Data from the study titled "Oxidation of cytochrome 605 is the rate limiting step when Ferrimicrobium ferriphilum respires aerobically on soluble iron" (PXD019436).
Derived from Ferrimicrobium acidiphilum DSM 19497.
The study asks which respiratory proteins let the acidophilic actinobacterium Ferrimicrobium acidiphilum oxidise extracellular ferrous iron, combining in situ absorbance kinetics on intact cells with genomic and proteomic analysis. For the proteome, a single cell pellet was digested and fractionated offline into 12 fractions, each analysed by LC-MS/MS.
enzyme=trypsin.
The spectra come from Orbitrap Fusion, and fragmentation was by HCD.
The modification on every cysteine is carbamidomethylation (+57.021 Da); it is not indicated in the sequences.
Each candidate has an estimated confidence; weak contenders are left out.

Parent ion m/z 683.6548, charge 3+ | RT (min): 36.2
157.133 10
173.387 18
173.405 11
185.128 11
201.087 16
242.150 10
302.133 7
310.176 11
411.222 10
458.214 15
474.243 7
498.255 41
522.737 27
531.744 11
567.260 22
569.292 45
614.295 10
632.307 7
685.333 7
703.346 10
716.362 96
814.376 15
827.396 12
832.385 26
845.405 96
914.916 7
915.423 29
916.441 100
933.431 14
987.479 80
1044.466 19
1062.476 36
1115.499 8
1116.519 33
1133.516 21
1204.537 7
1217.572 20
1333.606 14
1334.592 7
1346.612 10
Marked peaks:
a2	157.133
b2	185.128
internal AE	201.087
b3	242.150
internal TAE	302.133
y2	310.176
y3	411.222
b5	474.243
y4	498.255
y5	569.292
b7-H2O	614.295
b7	632.307
b8-H2O	685.333
b8	703.346
y6	716.362
b9-H2O	814.376
y7-H2O	827.396
b9	832.385
y7	845.405
b10-H2O	915.423
y8	916.441
b10	933.431
y9	987.479
b11-H2O	1044.466
b11	1062.476
b12-H2O	1115.499
y10	1116.519
b12	1133.516
y11	1217.572
b14	1333.606
y12	1346.612
Assignment: LAGMTGTAETEAAEFASTYK
Assignment confidence: confident
Intensity explained: 87%
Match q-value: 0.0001
Protein: Protein translocase subunit SecA (secA, A0A0D8FVV7)
Location: 368-387
Protein's organism: Ferrimicrobium acidiphilum
Order not fixed by the main ion series: L1-A2, M4-T5, G6-T7, Y19-K20